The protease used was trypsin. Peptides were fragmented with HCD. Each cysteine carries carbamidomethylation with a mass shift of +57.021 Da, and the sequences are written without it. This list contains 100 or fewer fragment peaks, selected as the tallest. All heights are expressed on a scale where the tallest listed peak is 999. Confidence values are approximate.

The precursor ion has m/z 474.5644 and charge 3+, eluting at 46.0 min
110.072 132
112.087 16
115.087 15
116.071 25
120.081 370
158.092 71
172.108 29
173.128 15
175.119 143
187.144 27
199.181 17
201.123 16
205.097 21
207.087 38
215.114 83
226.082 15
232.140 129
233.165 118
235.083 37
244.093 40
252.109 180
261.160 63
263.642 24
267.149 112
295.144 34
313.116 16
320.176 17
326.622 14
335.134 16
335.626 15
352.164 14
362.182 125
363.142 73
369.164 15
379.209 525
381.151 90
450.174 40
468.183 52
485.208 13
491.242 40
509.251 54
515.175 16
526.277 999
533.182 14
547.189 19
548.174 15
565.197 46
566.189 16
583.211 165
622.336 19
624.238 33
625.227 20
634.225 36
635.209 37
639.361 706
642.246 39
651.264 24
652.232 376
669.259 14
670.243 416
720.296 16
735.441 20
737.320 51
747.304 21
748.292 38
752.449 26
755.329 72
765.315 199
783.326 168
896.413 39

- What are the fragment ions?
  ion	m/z
y1	175.119
y2	232.140
y3	379.209
y4	526.277
y4(2+)	263.642
y5	639.361
y6	752.449
b2	252.109
b3	381.151
b4	468.183
b5	583.211
b6	670.243
b6(2+)	335.626
b7	783.326
b8	896.413
y1-NH3	158.092
y2-NH3	215.114
y3-NH3	362.182
y4-NH3	509.251
y5-NH3	622.336
b2-NH3	235.083
b3-H2O	363.142
b4-H2O	450.174
b4-NH3(2+)	226.082
b5-H2O	565.197
b5-NH3	566.189
b6-H2O	652.232
b6-H2O(2+)	326.622
b7-H2O	765.315
a6	642.246
a7	755.329
int. SI-CO	173.128
int. SI	201.123
int. FG	205.097
int. LF-CO	233.165
int. NE	244.093
int. LF	261.160
int. FF-CO	267.149
int. FF	295.144
int. FFG	352.164
immonium H	110.072
immonium R-NH3	112.087
immonium F	120.081

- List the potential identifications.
  HNESN(deam)SILFFGR
Match probability: 0.99
Not ruled out: none in contention

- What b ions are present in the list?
  b2, b3, b4, b5, b6, b7 and b8.